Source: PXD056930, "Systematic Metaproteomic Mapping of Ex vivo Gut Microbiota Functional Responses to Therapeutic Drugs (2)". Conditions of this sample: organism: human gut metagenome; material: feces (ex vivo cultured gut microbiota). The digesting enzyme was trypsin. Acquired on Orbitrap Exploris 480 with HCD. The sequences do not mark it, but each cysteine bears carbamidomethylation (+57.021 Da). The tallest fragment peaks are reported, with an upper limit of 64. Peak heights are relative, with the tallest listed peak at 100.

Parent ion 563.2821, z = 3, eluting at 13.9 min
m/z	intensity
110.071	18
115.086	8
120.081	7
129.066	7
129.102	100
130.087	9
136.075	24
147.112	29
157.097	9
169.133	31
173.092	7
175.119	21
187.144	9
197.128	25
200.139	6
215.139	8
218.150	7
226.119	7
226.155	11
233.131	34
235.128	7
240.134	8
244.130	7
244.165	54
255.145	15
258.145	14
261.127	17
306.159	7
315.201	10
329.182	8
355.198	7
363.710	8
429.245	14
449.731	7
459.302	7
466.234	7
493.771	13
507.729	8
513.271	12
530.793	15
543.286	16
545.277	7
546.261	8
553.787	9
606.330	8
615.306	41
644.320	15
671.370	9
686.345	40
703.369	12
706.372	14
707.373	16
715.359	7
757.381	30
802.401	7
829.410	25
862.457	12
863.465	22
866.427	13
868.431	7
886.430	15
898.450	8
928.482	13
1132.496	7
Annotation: 147.112 y1, 244.165 y2, 315.201 y3, 429.245 y4, 615.306 y6, 686.345 y7, 757.381 y8, 886.430 y9, 1132.496 y11, 200.139 b2, 329.182 b3, 671.370 b6, 802.401 b7, 466.234 b8++, 129.102 y1-H2O, 130.087 y1-NH3, 226.155 y2-H2O
Rank 1: KAEKVDMEAAGENAPK (0.99)
Mods: none
Theoretical neutral mass: 1686.8247 Da
Bond coverage: 12 of 15
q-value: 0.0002
Neutral mass: 1686.824 Da